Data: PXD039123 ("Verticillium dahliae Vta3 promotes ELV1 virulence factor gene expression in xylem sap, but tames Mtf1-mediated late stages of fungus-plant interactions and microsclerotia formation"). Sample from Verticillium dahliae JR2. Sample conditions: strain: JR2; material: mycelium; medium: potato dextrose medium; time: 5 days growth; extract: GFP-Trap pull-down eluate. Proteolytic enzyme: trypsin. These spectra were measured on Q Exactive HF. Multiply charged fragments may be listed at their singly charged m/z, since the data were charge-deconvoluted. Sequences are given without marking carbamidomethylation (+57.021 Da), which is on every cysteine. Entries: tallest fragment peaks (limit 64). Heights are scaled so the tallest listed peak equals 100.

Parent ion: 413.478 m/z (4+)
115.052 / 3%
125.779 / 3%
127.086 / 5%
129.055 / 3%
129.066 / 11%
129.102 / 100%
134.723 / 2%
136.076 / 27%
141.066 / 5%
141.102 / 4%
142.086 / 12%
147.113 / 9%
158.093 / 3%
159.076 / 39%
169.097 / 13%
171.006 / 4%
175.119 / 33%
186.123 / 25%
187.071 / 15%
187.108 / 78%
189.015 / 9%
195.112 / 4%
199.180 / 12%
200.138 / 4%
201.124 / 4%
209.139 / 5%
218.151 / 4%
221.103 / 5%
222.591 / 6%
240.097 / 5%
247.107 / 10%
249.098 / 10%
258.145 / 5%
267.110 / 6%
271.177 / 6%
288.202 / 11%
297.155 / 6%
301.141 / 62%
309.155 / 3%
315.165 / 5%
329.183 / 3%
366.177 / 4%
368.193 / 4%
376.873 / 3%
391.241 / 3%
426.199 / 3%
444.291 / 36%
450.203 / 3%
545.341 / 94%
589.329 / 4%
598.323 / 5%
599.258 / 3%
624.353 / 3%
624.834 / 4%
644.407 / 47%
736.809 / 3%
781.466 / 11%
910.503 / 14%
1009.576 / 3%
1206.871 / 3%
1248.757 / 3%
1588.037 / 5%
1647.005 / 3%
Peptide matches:
* AGKEQQVEHVTGVLR: 0.99
Modified residues: none
Elemental formula: C70H119N23O23
Cleavages seen: 9 of 14
Residues the ladder does not order: A1-G2, K3-Q6, G12-V13
Fragment matches: 175.119: y1, 288.202: y2, 444.291: y4, 545.341: y5, 644.407: y6, 781.466: y7, 391.241: y7^2, 910.503: y8, 1009.576: y9, 129.066: b2, 158.093: y1-NH3, 271.177: y2-NH3, 624.353: y11-H2O^2, 624.834: y11-NH3^2, 368.193: b4-H2O, 258.145: internal VTG, 297.155: internal GKE-H2O, 315.165: internal GKE, 366.177: internal VEH